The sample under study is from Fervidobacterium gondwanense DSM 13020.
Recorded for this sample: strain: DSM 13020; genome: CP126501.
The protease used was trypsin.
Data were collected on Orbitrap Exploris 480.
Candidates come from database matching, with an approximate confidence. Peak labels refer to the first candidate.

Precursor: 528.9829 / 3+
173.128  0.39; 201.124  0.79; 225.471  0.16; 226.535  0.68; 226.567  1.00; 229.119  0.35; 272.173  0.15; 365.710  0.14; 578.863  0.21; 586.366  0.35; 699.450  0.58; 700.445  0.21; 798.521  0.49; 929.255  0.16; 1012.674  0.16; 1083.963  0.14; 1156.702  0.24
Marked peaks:
201.124  a(2)
229.119  b(2)
272.173  y(2)
578.863  y(11)²⁺
586.366  y(5)
699.450  y(6)
798.521  y(7)
1156.702  y(11)
Ranked matches:
- VESIGSTLVISVKPR | 90%
Explained intensity: 51%
Cleavages seen: 6 of 14
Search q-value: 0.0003
Source protein: Alpha-amylase (SAMN02745226_00350, A0A1M7RZ59)
Protein positions: 677-691
Protein's organism: Fervidobacterium gondwanense
Neutral mass: 1583.927 Da
Order not fixed by the main ion series: V1-E2, S3-I4, G5-L8, S11-K13, P14-R15